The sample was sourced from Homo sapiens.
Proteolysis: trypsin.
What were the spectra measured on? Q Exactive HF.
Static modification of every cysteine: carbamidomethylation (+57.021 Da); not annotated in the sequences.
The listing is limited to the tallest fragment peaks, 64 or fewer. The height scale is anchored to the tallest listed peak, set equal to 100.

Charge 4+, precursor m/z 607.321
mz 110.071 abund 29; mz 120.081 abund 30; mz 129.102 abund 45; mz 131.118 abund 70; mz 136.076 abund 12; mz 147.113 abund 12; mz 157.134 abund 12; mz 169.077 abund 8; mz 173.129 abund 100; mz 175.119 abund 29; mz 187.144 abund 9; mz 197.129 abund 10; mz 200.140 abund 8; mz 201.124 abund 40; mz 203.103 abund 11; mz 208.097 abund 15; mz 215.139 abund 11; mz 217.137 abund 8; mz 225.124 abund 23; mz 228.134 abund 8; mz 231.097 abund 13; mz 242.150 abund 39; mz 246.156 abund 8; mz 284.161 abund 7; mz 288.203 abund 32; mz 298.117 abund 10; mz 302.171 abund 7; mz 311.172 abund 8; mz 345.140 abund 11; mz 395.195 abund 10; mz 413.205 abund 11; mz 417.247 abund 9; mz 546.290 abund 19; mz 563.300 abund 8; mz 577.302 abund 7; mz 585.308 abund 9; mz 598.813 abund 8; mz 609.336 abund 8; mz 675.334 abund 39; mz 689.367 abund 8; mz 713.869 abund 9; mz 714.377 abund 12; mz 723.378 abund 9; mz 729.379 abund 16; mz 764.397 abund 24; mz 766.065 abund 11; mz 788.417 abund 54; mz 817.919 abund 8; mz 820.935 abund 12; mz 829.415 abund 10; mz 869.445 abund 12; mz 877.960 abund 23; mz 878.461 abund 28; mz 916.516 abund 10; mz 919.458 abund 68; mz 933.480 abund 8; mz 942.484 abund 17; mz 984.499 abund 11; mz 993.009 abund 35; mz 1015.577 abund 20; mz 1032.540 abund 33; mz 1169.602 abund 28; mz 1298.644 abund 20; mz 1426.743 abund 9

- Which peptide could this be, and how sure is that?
  LQSLTENLTKEHLMLEEELR (confidence 99%)

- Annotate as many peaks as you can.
  * 175.12 = y1
* 288.20 = y2
* 417.25 = y3
* 546.29 = y4
* 675.33 = y5
* 788.42 = y6
* 919.46 = y7
* 1032.54 = y8
* 1169.60 = y9
* 585.31 = y9²⁺
* 1298.64 = y10
* 1426.74 = y11
* 713.87 = y11²⁺
* 764.40 = y12²⁺
* 820.94 = y13²⁺
* 877.96 = y14²⁺
* 942.48 = y15²⁺
* 993.01 = y16²⁺
* 242.15 = b2
* 869.45 = y14-NH3²⁺
* 933.48 = y15-H2O²⁺
* 984.50 = y16-NH3²⁺
* 225.12 = b2-NH3
* 311.17 = b3-H2O
* 173.13 = int(SL-CO)
* 187.14 = int(LT-CO)
* 197.13 = int(LT-H2O)
* 200.14 = int(NL-CO)
* 201.12 = int(SL)
* 203.10 = int(TE-CO)
* 215.14 = int(LT)
* 228.13 = int(NL)
* 231.10 = int(TE)
* 284.16 = int(SLT-H2O)
* 302.17 = int(SLT)
* 345.14 = int(TEN)
* 110.07 = immonium H
* 714.38 = y11²⁺ M+1
* 878.46 = y14²⁺ M+1

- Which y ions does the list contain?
  y1, y2, y3, y4, y5, y6, y7, y8, y9, y10, y11, y12, y13, y14, y15 and y16.

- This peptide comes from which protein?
  Desmoplakin (DSP, P15924), residues 1706 to 1725.

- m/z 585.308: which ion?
  mz=585.308; ion=y9²⁺; description=the last 9 residues (HLMLEEELR), charge 2+

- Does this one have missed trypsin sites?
  1 left uncut: after K10.